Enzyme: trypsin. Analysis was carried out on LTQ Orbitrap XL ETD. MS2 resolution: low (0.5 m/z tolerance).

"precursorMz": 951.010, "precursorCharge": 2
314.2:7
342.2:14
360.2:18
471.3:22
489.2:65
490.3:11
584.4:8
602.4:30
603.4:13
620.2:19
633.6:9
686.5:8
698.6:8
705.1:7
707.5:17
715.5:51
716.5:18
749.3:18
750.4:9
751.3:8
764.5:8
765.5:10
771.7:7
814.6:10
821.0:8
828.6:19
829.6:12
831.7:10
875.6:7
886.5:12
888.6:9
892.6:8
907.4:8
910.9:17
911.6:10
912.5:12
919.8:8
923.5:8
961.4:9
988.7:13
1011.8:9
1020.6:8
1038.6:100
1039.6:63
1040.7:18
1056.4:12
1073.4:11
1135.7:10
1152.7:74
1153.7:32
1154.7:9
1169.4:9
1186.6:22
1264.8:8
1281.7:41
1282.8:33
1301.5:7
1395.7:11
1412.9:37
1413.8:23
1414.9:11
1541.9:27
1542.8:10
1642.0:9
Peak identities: 602.4 -> y5+ | 715.5 -> y6+ +L | 828.6 -> y7+ +I | 1038.6 -> y9+ +PL | 1152.7 -> y10+ +N | 1281.7 -> y11+ +E | 1412.9 -> y12+ +M | 1541.9 -> y13+ +E | 771.7 -> y13++ | 821.0 -> y14++ +V | 360.2 -> b3+ +MT[Formyl]V | 620.2 -> b5+ +EM | 749.3 -> b6+ +E | 1073.4 -> b9+ +NPL | 1186.6 -> b10+ +I | 584.4 -> y5-H2O+ | 923.5 -> y8-H2O+ | 1020.6 -> y9-H2O+ | 1135.7 -> y10-NH3+ | 1264.8 -> y11-NH3+ | 342.2 -> b3-H2O+ | 1056.4 -> b9-NH3+ | 1395.7 -> b12-NH3+ | 489.2 -> b4+ or y4+ | 603.4 -> y5+ M+1 | 716.5 -> y6+ M+1 | 750.4 -> b6+ M+1 | 829.6 -> y7+ M+1 | 1039.6 -> y9+ M+1 | 1153.7 -> y10+ M+1 | 1282.8 -> y11+ M+1 | 1413.8 -> y12+ M+1 | 1542.8 -> y13+ M+1
Call: MT[Formyl]VEMENPLILLVDKK (about even) or [Formyl]-MTVEMENPLILLVDKK (less likely)
Too few site-determining ions to place the modification firmly.